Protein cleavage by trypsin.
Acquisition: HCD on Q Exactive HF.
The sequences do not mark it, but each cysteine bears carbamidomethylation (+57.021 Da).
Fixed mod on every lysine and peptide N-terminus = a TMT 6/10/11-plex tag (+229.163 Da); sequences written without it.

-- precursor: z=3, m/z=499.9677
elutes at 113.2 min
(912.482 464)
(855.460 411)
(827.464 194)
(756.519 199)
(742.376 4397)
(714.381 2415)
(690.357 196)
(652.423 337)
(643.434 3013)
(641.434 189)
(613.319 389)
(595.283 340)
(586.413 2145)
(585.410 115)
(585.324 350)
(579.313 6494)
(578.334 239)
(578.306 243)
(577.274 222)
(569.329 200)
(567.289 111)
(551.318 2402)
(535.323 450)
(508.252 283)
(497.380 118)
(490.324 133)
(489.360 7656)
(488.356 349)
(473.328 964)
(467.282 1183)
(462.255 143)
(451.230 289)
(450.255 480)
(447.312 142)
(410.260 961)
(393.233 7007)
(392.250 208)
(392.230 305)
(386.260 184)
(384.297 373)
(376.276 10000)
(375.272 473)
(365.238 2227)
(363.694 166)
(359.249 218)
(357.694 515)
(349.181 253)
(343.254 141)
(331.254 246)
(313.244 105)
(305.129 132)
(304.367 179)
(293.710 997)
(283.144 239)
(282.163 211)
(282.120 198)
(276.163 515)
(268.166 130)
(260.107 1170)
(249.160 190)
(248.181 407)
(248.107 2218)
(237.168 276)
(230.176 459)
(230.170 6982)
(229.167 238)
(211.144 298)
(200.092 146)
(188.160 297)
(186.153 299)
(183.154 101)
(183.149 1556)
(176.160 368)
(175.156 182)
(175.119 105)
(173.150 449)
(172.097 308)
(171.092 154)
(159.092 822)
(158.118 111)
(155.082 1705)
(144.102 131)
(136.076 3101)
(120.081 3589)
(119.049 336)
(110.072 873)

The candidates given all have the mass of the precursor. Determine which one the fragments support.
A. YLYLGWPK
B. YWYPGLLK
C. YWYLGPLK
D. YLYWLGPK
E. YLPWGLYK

C
Matched b and y ion counts: 4 for A, 6 for B, 11 for C, 6 for D and 3 for E.

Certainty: high
Peak annotations: 136.076 -> immonium Y, 155.082 -> internal GP, 159.092 -> immonium W, 183.149 -> internal PL-CO, 211.144 -> internal PL, 230.170 -> intact tag, 268.166 -> internal LGP, 293.710 -> y3^2+, 359.249 -> y1-NH3, 365.238 -> a1, 376.276 -> y1, 393.233 -> b1, 489.360 -> y2, 551.318 -> a2, 579.313 -> b2, 586.413 -> y3, 643.434 -> y4, 714.381 -> a3, 742.376 -> b3, 756.519 -> y5, 827.464 -> a4, 855.460 -> b4, 912.482 -> b5